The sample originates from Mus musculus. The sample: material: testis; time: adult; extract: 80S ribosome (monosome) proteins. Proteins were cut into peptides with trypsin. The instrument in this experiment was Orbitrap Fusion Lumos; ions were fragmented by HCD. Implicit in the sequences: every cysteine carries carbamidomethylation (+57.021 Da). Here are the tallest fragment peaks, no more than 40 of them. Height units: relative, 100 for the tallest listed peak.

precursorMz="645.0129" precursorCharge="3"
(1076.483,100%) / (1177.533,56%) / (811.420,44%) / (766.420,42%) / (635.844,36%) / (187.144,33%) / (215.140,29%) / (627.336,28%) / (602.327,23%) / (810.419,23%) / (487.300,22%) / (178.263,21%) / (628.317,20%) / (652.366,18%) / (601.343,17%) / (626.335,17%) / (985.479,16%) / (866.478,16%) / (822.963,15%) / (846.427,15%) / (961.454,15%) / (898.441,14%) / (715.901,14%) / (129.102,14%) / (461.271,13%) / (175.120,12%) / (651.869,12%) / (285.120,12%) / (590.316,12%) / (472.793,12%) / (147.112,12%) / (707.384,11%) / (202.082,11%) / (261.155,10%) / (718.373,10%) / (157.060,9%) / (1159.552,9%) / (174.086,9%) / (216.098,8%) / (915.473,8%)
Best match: NSSLTQTGEAPPPKPPRR (high)
Chemical formula: C82H137N27O27
Error: -0.4 ppm
Cleavages seen: 8 of 17
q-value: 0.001
Source protein: Intraflagellar transport protein 43 homolog (Ift43, Q9DA69)
Residues: 41-58
Taxon: Mus musculus
Precursor neutral mass: 1932.017 Da
Residues the ladder does not order: N1-S2, G8-A10, P11-R17
Fragment ions: 766.420 is y14++, 652.366 is y12++ M+1, 601.343 is y11++, 866.478 is y16++, 822.963 is y15++, 715.901 is y13++, 175.120 is y1, 651.869 is y12++, 472.793 is y8++, 707.384 is y13-NH3++, 202.082 is b2, 174.086 is a2
Further peaks fit a co-eluting peptide: ITDDQQESLNK/2 at m/z 645.81, with 147.112 is y1, 215.140 is b2, 261.155 is y2, 461.271 is y4, 590.316 is y5, 718.373 is y6, 846.427 is y7, 961.454 is y8, 1076.483 is y9, 1177.533 is y10